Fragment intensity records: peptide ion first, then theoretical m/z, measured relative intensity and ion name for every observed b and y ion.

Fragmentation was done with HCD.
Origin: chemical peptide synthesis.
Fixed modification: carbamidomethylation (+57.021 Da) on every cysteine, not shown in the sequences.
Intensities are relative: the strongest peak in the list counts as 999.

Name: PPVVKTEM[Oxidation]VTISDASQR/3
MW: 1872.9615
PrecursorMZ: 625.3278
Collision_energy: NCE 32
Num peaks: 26
175.119 102 y1
195.113 24 b2
294.181 24 b3
303.178 21 y2
390.210 72 y3
393.250 84 b4
449.739 52 b8++
461.247 371 y4
499.273 113 b9++
521.345 19 b5
549.797 106 b10++
576.274 243 y5
606.339 25 b11++
663.306 999 y6
707.368 18 b13++
741.367 84 y13++
751.435 19 b7
776.390 583 y7
790.901 92 y14++
840.435 77 y15++
877.437 569 y8
888.962 379 y16++
898.470 19 b8
976.506 135 y9
1123.541 24 y10
1353.631 84 y12

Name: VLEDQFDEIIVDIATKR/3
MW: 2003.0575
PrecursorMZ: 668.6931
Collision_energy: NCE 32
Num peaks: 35
175.119 233 y1
213.160 999 b2
238.153 9 y4++
294.695 56 y5++
303.214 86 y2
342.202 89 b3
352.208 49 y6++
401.743 120 y7++
404.262 182 y3
457.229 50 b4
458.285 107 y8++
475.299 376 y4
514.827 61 y9++
579.348 93 y10++
585.288 29 b5
588.383 405 y5
636.862 174 y11++
703.410 639 y6
710.396 307 y12++
732.356 20 b6
774.425 167 y13++
802.478 734 y7
831.938 402 y14++
847.383 39 b7
896.460 678 y15++
915.562 705 y8
953.002 176 y16++
976.426 72 b8
1028.646 226 y9
1089.510 57 b9
1157.689 131 y10
1202.594 9 b10
1272.716 208 y11
1419.784 111 y12
1547.843 4 y13

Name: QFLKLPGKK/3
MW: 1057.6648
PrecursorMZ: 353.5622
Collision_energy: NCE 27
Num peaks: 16
147.113 128 y1
215.145 398 y4++
271.687 42 y5++
275.208 67 y2
276.134 29 b2
332.229 207 y3
335.734 93 y6++
389.218 32 b3
392.276 110 y7++
429.282 999 y4
456.787 52 b8++
465.810 62 y8++
517.313 11 b4
542.366 141 y5
630.397 6 b5
670.461 56 y6

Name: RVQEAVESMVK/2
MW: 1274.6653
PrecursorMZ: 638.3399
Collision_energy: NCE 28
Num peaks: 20
147.113 468 y1
246.181 378 y2
292.661 24 b5++
342.195 99 b6++
377.222 79 y3
406.717 149 b7++
450.233 223 b8++
464.254 218 y4
513.278 55 b4
565.287 29 b10++
584.315 86 b5
593.296 57 y5
683.383 166 b6
763.402 46 y7
812.426 353 b7
899.458 545 b8
1020.503 24 y9
1030.499 999 b9
1119.571 37 y10
1129.567 578 b10

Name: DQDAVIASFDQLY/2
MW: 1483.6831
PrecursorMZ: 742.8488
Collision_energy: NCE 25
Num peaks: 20
182.081 427 y1
244.093 352 b2
295.165 354 y2
359.120 266 b3
423.224 81 y3
430.157 743 b4
529.225 999 b5
538.251 87 y4
642.309 571 b6
685.319 139 y5
713.346 380 b7
772.351 196 y6
800.378 166 b8
843.388 322 y7
947.447 85 b9
956.472 336 y8
1055.541 28 y9
1062.474 49 b10
1190.532 267 b11
1303.616 65 b12

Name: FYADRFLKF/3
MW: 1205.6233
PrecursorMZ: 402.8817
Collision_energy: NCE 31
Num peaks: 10
166.086 999 y1
294.181 538 y2
355.721 76 y5++
448.753 314 y7++
521.279 88 b8++
530.285 303 y8++
653.304 752 b5
710.435 109 y5
825.462 393 y6
896.499 756 y7

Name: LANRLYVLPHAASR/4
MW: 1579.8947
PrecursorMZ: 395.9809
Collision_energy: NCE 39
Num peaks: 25
175.119 290 y1
185.128 37 b2
228.140 16 b4++
251.145 4 y7+++
262.151 73 y2
271.146 614 y5++
319.672 246 y6++
333.188 262 y3
376.214 21 y7++
376.217 21 y10+++
393.233 15 b10+++
404.225 999 y4
415.748 5 b7++
455.272 182 b4
472.290 13 b8++
489.944 5 y13+++
541.284 439 y5
568.357 16 b5
638.337 593 y6
734.413 4 y13++
751.421 39 y7
830.488 181 b7
850.489 10 y8
943.572 3 b8
1013.553 4 y9

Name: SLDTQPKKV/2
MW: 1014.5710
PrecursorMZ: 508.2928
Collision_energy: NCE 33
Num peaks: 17
118.086 43 y1
201.123 486 b2
246.181 318 y2
316.150 242 b3
350.721 60 y6++
374.276 60 y3
408.235 128 y7++
417.198 99 b4
449.753 30 b8++
464.777 99 y8++
471.329 720 y4
545.257 26 b5
599.388 43 y5
700.435 278 y6
815.462 999 y7
898.499 48 b8
928.546 19 y8

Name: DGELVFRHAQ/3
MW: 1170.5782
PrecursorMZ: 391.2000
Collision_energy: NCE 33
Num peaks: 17
147.076 691 y1
173.056 270 b2
218.114 270 y2
302.098 166 b3
329.675 294 y5++
355.172 137 y3
379.209 616 y6++
415.182 41 b4
435.751 542 y7++
500.272 78 y8++
511.274 271 y4
513.262 37 b9++
528.783 340 y9++
658.342 999 y5
757.410 498 y6
817.420 41 b7
870.494 116 y7

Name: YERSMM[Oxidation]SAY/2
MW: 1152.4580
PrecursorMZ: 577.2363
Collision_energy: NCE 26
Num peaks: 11
182.081 957 y1
253.118 213 y2
293.113 89 b2
407.665 142 b6++
451.181 442 b7++
486.699 265 b8++
667.287 128 b5
814.322 411 b6
901.354 350 b7
972.391 999 b8
990.402 99 y8

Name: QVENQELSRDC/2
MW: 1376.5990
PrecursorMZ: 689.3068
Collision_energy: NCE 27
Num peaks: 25
179.048 157 y1
228.134 425 b2
294.075 231 y2
357.177 159 b3
450.177 330 y3
454.201 131 y7++
471.220 143 b4
511.222 78 y8++
537.209 999 y4
542.773 34 b9++
575.743 70 y9++
599.278 47 b5
600.286 81 b10++
625.278 49 y10++
650.293 822 y5
728.321 53 b6
779.335 736 y6
841.405 37 b7
907.394 310 y7
928.437 21 b8
1021.437 502 y8
1084.538 51 b9
1150.479 938 y9
1199.565 34 b10
1249.548 65 y10